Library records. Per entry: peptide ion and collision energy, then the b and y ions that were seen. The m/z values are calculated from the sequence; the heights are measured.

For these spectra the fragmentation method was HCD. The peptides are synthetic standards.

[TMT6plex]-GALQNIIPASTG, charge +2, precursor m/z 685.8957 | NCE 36
177.087: 60 "y(2)"
264.119: 100 "y(3)"
287.192: 20 "b(1)"
335.156: 30 "y(4)"
358.229: 80 "b(2)"
432.209: 490 "y(5)"
471.313: 170 "b(3)"
545.293: 30 "y(6)"
599.371: 270 "b(4)"
658.377: 20 "y(7)"
713.414: 999 "b(5)"
826.498: 869 "b(6)"
939.582: 430 "b(7)"

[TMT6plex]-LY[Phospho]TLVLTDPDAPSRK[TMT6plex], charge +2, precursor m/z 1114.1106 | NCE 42
343.254: 330 "b(1)"
376.276: 420 "y(1)"
500.293: 40 "y(7)++"
532.377: 30 "y(2)"
586.284: 240 "b(2)"
687.332: 250 "b(3)"
716.462: 130 "y(4)"
787.499: 999 "y(5)"
800.416: 350 "b(4)"
899.484: 250 "b(5)"
999.578: 849 "y(7)"
1012.568: 60 "b(6)"
1113.616: 30 "b(7)"
1114.605: 70 "y(8)"
1228.643: 60 "b(8)"
1328.737: 40 "y(10)"

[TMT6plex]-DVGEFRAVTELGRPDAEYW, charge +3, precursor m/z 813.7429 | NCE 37
205.097: 318 "y(1)"
345.197: 363 "b(1)"
368.160: 227 "y(2)"
444.266: 136 "b(2)"
467.253: 318 "b(6)++"
501.287: 91 "b(3)"
502.772: 136 "b(7)++"
552.306: 136 "b(8)++"
602.830: 91 "b(9)++"
630.330: 999 "b(4)"
667.351: 363 "b(10)++"
723.893: 136 "b(11)++"
752.404: 681 "b(12)++"
777.398: 91 "b(5)"
780.320: 91 "y(6)"
905.450: 909 "y(15)++"
1048.016: 500 "y(18)++"
1106.526: 227 "y(9)"
1336.617: 136 "y(11)"

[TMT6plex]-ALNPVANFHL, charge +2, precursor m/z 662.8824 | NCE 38
269.161: 629 "y(2)"
301.207: 160 "b(1)"
414.291: 180 "b(2)"
416.229: 70 "y(3)"
528.334: 999 "b(3)"
530.272: 50 "y(4)"
597.335: 30 "b(9)++"
601.309: 50 "y(5)"
625.387: 100 "b(4)"
724.456: 260 "b(5)"
795.493: 270 "b(6)"
797.430: 30 "y(7)"
909.536: 460 "b(7)"
1056.604: 170 "b(8)"

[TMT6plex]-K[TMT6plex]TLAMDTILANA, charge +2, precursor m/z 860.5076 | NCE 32
204.098: 80 "y(2)"
275.135: 20 "y(3)"
388.219: 20 "y(4)"
559.836: 519 "b(6)++"
587.428: 30 "b(1)"
610.360: 999 "b(7)++"
666.902: 769 "b(8)++"
688.476: 10 "b(2)"
723.444: 410 "b(9)++"
758.962: 130 "b(10)++"
801.560: 20 "b(3)"
815.984: 40 "b(11)++"
872.597: 20 "b(4)"
1003.637: 10 "b(5)"
1118.664: 40 "b(6)"
1219.712: 60 "b(7)"
1332.796: 40 "b(8)"
1445.880: 20 "b(9)"

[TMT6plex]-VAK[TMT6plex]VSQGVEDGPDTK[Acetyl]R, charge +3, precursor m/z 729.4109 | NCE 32
175.119: 230 "y(1)"
329.239: 140 "b(1)"
345.224: 30 "y(2)"
379.270: 140 "b(3)++"
400.276: 60 "b(2)"
428.805: 170 "b(4)++"
446.272: 509 "y(3)"
472.321: 140 "b(5)++"
536.350: 200 "b(6)++"
564.861: 250 "b(7)++"
614.395: 200 "b(8)++"
658.352: 40 "y(5)"
678.916: 190 "b(9)++"
715.373: 909 "y(6)"
736.430: 999 "b(10)++"
757.534: 20 "b(3)"
764.940: 100 "b(11)++"
830.400: 70 "y(7)"
856.602: 20 "b(4)"
870.980: 200 "b(13)++"
893.978: 20 "y(14)++"
921.504: 40 "b(14)++"
929.497: 90 "y(15)++"
943.634: 10 "b(5)"
959.443: 60 "y(8)"
1006.557: 40 "b(15)++"
1058.511: 20 "y(9)"
1115.533: 70 "y(10)"
1243.591: 10 "y(11)"
1330.623: 30 "y(12)"

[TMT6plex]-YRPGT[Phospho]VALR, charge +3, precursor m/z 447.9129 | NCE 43
175.119: 999 "y(1)"
275.171: 200 "b(2)++"
288.203: 130 "y(2)"
323.697: 20 "b(3)++"
352.208: 180 "b(4)++"
359.240: 470 "y(3)"
393.234: 320 "b(1)"
458.309: 240 "y(4)"
549.335: 30 "b(2)"
703.409: 20 "b(4)"

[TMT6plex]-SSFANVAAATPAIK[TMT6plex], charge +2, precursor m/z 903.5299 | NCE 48
317.202: 749 "b(1)"
376.276: 689 "y(1)"
404.234: 909 "b(2)"
489.360: 260 "y(2)"
551.303: 659 "b(3)"
560.397: 90 "y(3)"
622.340: 529 "b(4)"
657.450: 300 "y(4)"
736.383: 999 "b(5)"
758.497: 30 "y(5)"
829.534: 10 "y(6)"
835.451: 300 "b(6)"
906.488: 220 "b(7)"
977.525: 110 "b(8)"
1048.562: 20 "b(9)"

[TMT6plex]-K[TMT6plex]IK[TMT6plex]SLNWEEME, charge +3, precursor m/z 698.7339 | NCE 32
148.060: 372 "y(1)"
279.101: 372 "y(2)"
294.218: 46 "b(1)++"
408.144: 23 "y(3)"
529.389: 93 "b(3)++"
572.905: 70 "b(4)++"
587.428: 23 "b(1)"
629.447: 186 "b(5)++"
686.468: 651 "b(6)++"
779.508: 256 "b(7)++"
844.029: 697 "b(8)++"
908.550: 999 "b(9)++"
974.071: 70 "b(10)++"